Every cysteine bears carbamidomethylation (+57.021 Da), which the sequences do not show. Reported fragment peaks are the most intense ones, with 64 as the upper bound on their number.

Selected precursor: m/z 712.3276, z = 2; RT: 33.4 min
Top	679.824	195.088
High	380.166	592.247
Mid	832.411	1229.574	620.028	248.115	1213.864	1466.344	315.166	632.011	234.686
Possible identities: {"HGANPDLRDEDGK": "90%"}
Modified residues: none | Error: -5.7 ppm | Explained intensity: 52% | Cleavages seen: 3 of 12 | From protein: E3 ubiquitin-protein ligase HECTD1 (HECTD1, Q9ULT8) | Position in protein: 449-461 | Measured neutral mass: 1422.641 Da | Stretches of unproven order: H1-G2, A3-N4, P5-D6, L7-K13
Marked peaks: 195.088 b2; 248.115 b3-H2O; 380.166 b4; 592.247 b6; 832.411 y7; 1229.574 y11

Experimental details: This sample is of Homo sapiens origin. Conditions of this sample: material: primary meningeal cells; extract: tryptic digest, total proteome. The digesting enzyme was trypsin. Recorded on Q Exactive HF.